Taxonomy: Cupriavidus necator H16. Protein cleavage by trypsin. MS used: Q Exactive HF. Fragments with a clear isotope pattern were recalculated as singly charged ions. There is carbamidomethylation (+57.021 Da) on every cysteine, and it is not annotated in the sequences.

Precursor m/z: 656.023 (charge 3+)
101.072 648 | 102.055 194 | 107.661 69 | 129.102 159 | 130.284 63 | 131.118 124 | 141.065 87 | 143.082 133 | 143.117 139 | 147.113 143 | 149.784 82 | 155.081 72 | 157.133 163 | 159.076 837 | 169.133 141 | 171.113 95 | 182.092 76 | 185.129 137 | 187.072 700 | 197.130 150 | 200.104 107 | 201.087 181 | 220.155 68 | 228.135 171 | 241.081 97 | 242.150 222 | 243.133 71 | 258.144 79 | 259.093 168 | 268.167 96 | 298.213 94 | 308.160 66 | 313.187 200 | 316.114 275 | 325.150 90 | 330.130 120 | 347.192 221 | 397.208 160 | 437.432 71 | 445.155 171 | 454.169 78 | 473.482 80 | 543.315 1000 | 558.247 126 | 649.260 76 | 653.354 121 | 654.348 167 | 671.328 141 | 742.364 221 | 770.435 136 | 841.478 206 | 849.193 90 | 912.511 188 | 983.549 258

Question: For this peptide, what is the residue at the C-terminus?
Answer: Lysine (K)

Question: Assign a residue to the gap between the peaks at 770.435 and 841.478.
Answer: The gap amounts to 71.043; the matching residue is alanine (A) at residue mass 71.037.

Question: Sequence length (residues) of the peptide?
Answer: Peptide length = 19 residues.

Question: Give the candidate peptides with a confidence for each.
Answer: DAQ[Deamidated]ELLAIQAAAVQPVAEK (almost certain, 99%)

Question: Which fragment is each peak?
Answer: 101.07 is immonium Q; 102.06 is immonium E; 129.10 is y1-H2O; 143.08 is int. AA; 143.12 is int. AV-CO; 147.11 is y1; 157.13 is int. LA-CO; 159.08 is a2; 169.13 is int. PV-CO; 171.11 is int. AV; 185.13 is int. LA; 187.07 is b2; 197.13 is int. PV; 200.10 is int. QA; 201.09 is int. AQ[Deamidated]; 228.14 is int. VQ; 241.08 is int. Q[Deamidated]E-H2O; 242.15 is int. IQ; 243.13 is int. EL; 258.14 is y2-H2O; 259.09 is int. Q[Deamidated]E; 268.17 is int. PVA; 298.21 is int. LLA; 313.19 is int. AIQ; 316.11 is b3; 330.13 is int. AQ[Deamidated]E; 347.19 is y3; 397.21 is int. PVAE; 445.16 is b4; 543.32 is y5; 558.25 is b5; 653.35 is y6-H2O; 654.35 is y6-NH3; 671.33 is b6; 742.36 is b7; 770.44 is y7; 841.48 is y8; 912.51 is y9; 983.55 is y10